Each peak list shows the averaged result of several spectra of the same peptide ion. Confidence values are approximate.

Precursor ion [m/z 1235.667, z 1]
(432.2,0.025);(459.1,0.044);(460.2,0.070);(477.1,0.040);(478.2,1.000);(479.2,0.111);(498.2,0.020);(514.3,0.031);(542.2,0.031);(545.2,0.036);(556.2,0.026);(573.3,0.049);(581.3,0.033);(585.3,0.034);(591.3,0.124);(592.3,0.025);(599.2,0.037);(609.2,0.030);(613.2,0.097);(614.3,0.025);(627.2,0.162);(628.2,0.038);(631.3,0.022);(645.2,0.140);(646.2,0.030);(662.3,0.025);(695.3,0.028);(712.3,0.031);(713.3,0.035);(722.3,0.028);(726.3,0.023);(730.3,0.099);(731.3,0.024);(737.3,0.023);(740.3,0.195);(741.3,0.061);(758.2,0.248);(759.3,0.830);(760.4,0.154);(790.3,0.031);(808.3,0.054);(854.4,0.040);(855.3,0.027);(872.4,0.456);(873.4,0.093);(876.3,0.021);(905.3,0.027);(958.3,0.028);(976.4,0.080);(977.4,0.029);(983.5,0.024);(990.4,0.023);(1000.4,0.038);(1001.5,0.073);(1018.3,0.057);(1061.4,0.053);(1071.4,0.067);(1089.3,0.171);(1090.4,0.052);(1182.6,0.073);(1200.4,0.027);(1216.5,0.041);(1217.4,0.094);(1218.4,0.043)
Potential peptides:
  SFELPALPYAK, probability 0.99
Formula: C60H90N12O16
Theoretical neutral mass: 1234.6598 Da
Matched intensity: 69%
Backbone bonds with an ion: 5 of 10
Source protein: Superoxide dismutase [Fe] (sodB, P0AGD3)
Taxon: Escherichia coli
Fragment assignments: 478.2: y4; 591.3: y5; 759.3: y7; 872.4: y8; 645.2: b6; 758.2: b7; 1089.3: b10; 556.2: b5-H2O; 627.2: b6-H2O; 740.3: b7-H2O; 730.3: a7; 479.2: y4 iso1; 592.3: y5 iso1; 628.2: b6-H2O iso1; 646.2: b6 iso1; 741.3: b7-H2O iso1; 760.4: y7 iso1; 873.4: y8 iso1; 1090.4: b10 iso1

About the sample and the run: Biological source: Escherichia coli. Ion dissociation was performed by CID. Fragment masses are of low resolution, good to about 0.5 m/z.